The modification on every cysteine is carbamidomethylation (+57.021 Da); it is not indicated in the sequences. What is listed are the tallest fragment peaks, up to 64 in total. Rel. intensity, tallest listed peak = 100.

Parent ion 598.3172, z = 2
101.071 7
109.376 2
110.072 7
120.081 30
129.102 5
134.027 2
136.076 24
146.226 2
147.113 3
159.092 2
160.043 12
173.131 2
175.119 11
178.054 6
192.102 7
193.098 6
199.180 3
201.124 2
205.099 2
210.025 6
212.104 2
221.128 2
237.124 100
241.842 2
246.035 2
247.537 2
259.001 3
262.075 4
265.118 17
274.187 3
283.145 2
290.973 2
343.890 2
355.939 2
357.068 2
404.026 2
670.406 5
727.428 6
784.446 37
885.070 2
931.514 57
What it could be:
1. TYFGGPWLVR, 99%
Chemical formula: C59H82N14O13 | Calculated mass: 1194.6186 Da | Intensity explained: 75% | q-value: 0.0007 | Order taken from the database: T1-Y2, P6-L8
Peak labels:
m/z 120.081: imm. F
m/z 136.076: imm. Y
m/z 159.092: imm. W
m/z 175.119: y1
m/z 205.099: int(FG)
m/z 212.104: int(GGP)
m/z 237.124: a2
m/z 265.118: b2
m/z 274.187: y2
m/z 670.406: y5
m/z 727.428: y6
m/z 784.446: y7
m/z 931.514: y8

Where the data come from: Digest: trypsin. Instrument of acquisition: Orbitrap Fusion. These are deconvoluted peaks, so an ion of higher charge, the precursor included, can appear at its 1+ m/z.